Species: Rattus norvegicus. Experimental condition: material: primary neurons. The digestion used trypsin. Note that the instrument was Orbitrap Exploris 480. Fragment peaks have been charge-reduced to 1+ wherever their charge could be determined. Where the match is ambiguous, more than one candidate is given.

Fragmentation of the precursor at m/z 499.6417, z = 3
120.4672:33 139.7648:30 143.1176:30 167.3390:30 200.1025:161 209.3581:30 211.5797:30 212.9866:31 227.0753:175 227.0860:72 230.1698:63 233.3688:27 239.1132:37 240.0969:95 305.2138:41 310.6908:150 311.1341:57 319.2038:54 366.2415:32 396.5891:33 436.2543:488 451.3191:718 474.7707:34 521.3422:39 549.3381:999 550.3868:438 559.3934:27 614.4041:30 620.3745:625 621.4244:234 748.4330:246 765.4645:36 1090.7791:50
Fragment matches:
451.3191 y1
550.3868 y2
621.4244 y3
436.2543 b1
549.3381 b2
620.3745 b3
748.4330 b4
521.3422 a2
200.1025 int. AQ
305.2138 tag ion
Candidate: (tmtpro)-MLAQQAVK(tmtpro) (firm)
Theoretical neutral mass: 1495.9042 Da; Explained intensity: 77%; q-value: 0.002; Source protein: Dolichyl-diphosphooligosaccharide--protein glycosyltransferase subunit 2 (Rpn2, P25235); Location: 620-627; Measured neutral mass: 1495.903 Da; Order not fixed by the main ion series: none